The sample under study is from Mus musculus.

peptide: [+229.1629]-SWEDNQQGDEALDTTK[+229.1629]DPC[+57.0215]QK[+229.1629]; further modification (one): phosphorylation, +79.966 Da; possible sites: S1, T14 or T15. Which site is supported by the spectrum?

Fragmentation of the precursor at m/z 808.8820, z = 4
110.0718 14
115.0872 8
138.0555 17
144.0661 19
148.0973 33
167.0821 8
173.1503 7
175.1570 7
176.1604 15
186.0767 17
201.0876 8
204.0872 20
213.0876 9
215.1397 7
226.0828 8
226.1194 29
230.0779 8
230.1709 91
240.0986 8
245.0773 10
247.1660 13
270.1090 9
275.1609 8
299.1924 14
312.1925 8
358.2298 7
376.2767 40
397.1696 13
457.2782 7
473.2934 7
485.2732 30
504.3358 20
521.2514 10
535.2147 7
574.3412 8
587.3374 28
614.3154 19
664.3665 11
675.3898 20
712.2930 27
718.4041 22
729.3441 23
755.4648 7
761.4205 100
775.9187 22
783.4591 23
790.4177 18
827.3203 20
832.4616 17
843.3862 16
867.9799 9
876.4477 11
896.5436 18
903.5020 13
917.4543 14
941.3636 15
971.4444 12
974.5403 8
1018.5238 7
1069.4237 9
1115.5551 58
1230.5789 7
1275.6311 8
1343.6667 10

The site is S1: [+229.1629]-S[+79.9663]WEDNQQGDEALDTTK[+229.1629]DPC[+57.0215]QK[+229.1629]. Compatible with b3 at 712.2930, y8^2 at 718.4041 and y9^2 at 775.9187: S1. Not compatible: T14. The evidence from b3 at 712.2930, y8^2 at 718.4041 and y9^2 at 775.9187 fits S1 and not T15.

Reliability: near certain
Interpreted peaks:
| m/z | ion |
|---|---|
| 376.2767 | y1 |
| 504.3358 | y2 |
| 664.3665 | y3 |
| 761.4205 | y4 |
| 876.4477 | y5 |
| 718.4041 | y8^2 |
| 775.9187 | y9^2 |
| 832.4616 | y10^2 |
| 867.9799 | y11^2 |
| 1018.5238 | y14^2 |
| 397.1696 | b1 |
| 712.2930 | b3 |
| 827.3203 | b4 |
| 941.3636 | b5 |
| 1069.4237 | b6 |
| 485.2732 | b2-H3PO4 |
| 614.3154 | b3-H3PO4 |
| 729.3441 | b4-H3PO4 |
| 843.3862 | b5-H3PO4 |
| 971.4444 | b6-H3PO4 |
| 574.3412 | internal TK[+229.1629]D |
| 675.3898 | internal DTTK[+229.1629] |
| 230.1709 | whole tag |